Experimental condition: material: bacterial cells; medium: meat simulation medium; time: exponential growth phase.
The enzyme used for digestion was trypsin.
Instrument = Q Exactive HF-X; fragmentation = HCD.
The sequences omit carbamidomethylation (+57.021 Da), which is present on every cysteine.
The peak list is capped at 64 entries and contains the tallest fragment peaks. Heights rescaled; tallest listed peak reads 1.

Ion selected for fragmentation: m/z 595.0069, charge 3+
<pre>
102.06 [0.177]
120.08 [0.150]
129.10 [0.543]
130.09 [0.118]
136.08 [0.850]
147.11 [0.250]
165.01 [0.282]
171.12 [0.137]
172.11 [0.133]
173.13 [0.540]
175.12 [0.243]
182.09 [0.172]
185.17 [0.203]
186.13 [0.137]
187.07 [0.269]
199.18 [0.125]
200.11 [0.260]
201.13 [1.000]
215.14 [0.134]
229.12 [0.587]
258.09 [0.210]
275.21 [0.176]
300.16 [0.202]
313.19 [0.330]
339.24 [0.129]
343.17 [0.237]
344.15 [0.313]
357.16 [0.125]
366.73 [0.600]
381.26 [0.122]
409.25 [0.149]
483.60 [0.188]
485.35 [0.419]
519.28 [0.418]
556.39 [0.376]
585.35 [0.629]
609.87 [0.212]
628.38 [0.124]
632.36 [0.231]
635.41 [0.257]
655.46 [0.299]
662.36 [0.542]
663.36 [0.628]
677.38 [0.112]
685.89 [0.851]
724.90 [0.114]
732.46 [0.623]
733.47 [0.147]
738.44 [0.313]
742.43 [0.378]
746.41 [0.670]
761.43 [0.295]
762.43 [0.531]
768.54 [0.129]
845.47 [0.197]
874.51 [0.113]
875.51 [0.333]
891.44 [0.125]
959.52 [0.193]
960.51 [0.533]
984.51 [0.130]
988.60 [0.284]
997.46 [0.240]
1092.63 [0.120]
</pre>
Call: EGLLN[+0.9840]DDKELVAPIKK (0.98)
Formula: C79H135N19O27
Calculated mass: 1781.9775 Da
Precursor error: +12.0 ppm
Backbone bonds with an ion: 10 of 15
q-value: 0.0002
Organism: Carnobacterium divergens
Order taken from the database: E1-G2, D6-E9, P13-I14
What each peak is: 147.11 [y1], 275.21 [y2], 485.35 [y4], 556.39 [y5], 655.46 [y6], 768.54 [y7], 628.38 [y11^2], 685.89 [y12^2], 742.43 [y13^2], 187.07 [b2], 300.16 [b3], 129.10 [y1-18], 130.09 [y1-17], 677.38 [y12-17^2], 997.46 [b9-18], 102.06 [a1], 339.24 [internal PIK], 344.15 [internal LN[+0.9840]D], 381.26 [internal LVAP]